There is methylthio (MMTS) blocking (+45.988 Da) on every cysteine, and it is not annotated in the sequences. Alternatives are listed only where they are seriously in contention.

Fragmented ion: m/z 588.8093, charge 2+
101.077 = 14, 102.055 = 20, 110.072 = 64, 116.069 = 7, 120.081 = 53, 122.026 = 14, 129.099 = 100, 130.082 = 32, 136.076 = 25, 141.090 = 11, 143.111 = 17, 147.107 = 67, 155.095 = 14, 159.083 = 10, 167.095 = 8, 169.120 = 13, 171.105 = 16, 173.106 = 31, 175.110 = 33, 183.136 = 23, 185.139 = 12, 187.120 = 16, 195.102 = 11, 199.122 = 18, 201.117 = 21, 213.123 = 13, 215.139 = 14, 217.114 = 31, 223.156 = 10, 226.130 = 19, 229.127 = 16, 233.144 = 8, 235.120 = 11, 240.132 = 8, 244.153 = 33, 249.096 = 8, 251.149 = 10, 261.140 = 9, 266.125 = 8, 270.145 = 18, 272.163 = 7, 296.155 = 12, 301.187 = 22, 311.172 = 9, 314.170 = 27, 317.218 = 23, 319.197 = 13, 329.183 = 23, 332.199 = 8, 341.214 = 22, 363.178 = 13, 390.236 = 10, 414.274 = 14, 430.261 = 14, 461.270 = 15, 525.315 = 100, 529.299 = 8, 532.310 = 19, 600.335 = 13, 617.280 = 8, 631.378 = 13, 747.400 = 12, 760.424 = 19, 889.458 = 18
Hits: {"SSLEEVAAATAK": 0.90}
Modifications: none
Theoretical neutral mass: 1175.6034 Da
Precursor error: +0.6 ppm
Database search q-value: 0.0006
Neutral mass: 1175.604 Da
Fragment annotation: Imm-E 102.055, b3-18 270.145, y3-18 301.187, y3 319.197, y4 390.236, y5 461.270, y6 532.310, y7 631.378, y8 760.424, y9 889.458

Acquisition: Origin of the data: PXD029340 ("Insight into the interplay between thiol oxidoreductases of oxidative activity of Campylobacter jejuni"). The sample is from Campylobacter jejuni subsp. jejuni 81116. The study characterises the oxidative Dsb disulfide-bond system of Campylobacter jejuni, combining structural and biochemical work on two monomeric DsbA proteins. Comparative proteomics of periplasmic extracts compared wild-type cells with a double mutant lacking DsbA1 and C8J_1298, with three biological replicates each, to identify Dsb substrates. Periplasmic extracts (TSE osmotic shock), TCA precipitation, TCEP reduction, MMTS blocking, trypsin digestion, Oasis SPE; nanoAcquity UPLC BEH C18 (160 min ACN gradient) coupled to Q Exactive; pooled samples also measured in three m/z ranges. Conditions of this sample: strain: 81116; genome: CP000814; material: cells; extract: periplasmic proteins (osmotic shock, TCA precipitation); medium: BHI with 5% fetal bovine serum; time: 16-18 h; setting: microaerobic, 37 °C. For digestion, trypsin was used. What were the spectra measured on? Q Exactive.